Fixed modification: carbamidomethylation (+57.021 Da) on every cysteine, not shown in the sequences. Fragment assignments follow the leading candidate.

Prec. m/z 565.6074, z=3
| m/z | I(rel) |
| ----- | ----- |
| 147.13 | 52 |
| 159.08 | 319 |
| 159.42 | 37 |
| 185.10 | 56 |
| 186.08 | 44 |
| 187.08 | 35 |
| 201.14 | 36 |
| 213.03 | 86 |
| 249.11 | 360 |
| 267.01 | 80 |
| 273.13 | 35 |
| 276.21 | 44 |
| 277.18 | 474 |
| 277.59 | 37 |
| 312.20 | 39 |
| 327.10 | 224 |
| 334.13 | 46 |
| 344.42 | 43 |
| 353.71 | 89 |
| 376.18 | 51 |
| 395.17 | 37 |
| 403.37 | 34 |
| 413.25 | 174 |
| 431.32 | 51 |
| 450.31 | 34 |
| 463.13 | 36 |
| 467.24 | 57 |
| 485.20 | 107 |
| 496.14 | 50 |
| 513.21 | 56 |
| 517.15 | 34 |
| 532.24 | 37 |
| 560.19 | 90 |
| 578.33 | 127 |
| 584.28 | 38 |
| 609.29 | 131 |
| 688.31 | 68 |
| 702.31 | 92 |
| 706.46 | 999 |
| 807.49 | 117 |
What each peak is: y1 +K (147.13), y2 +E (276.21), y3 +H (413.25), y5 +PV (609.29), y6 +P (706.46), y6++ (353.71), y7 +T (807.49), b2 +FE (277.18), b3 +V (376.18), b6 +PDN (702.31), y6-H2O (688.31), a2 (249.11), imm. W (159.08)
Possible sequences:
- FEVPDNWTPPVHEK (confidence 0.99)
Calculated monoisotopic mass: 1693.8100 Da
Precursor mass error: -5.7 ppm
Matched intensity: 65%
Backbone bonds with an ion: 9 of 13
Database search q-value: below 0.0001
Protein: Cyclic nucleotide-binding domain-containing protein (AB1Y20_006980, A0AB34J013)
Location: 82-95
Species: Prymnesium parvum
Measured neutral mass: 1693.800 Da

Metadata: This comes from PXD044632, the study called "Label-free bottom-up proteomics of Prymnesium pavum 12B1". Sample from Prymnesium parvum. Experimental condition: strain: 12B1; material: lyophilized cell pellet; extract: tryptic peptides (urea/SDS lysate). The protein sample was treated with trypsin for digestion. Mass spectrometer Orbitrap Fusion, fragmentation HCD. Fragment tolerance: 0.5 m/z.